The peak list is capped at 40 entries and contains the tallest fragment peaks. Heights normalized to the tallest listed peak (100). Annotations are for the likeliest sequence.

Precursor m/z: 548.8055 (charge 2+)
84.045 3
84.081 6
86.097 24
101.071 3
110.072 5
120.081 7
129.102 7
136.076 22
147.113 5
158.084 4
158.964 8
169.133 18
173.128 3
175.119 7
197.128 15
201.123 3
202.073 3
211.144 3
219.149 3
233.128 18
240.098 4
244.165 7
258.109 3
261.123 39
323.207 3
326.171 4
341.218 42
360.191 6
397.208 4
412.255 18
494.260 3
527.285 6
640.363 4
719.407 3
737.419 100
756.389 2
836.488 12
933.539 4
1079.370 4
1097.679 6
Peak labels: {"84.081": "immonium K-NH3", "86.097": "immonium L/I", "129.102": "y1-H2O", "136.076": "immonium Y", "147.113": "y1", "169.133": "int(PV-CO)", "197.128": "int(PV)", "211.144": "int(PL)", "233.128": "a2", "244.165": "y2", "261.123": "b2", "323.207": "y3-H2O", "326.171": "int(PLD)", "341.218": "y3", "360.191": "b3", "397.208": "int(PLDA)", "412.255": "y4", "494.260": "int(PLDAP)", "527.285": "y5", "640.363": "y6", "719.407": "y7-H2O", "737.419": "y7", "756.389": "b7", "836.488": "y8", "933.539": "y9"}
Candidate: YPVPLDAPPK 99%
Molecular formula: C53H81N11O14
Mass error: +0.0 ppm
Source protein: Beta propeller domain containing protein (NVIE_002220, A0A060HML7)
Taxon: Nitrososphaera viennensis
Observed mass: 1095.596 Da
Stretches of unproven order: none

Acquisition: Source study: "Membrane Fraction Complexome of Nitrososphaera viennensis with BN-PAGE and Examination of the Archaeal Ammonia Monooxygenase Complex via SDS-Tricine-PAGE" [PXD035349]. The sample under study is from Nitrososphaera viennensis EN76. Recorded for this sample: strain: EN76; material: membrane fraction; medium: freshwater medium with ammonium chloride and pyruvate; setting: continuous bioreactor culture; extract: n-dodecyl-beta-D-maltoside solubilised membrane proteins, gel bands. Proteins were digested with trypsin. Mass spectrometer: Q Exactive HF. Processing: isotope clusters collapsed and converted to charge 1; other peaks left as measured.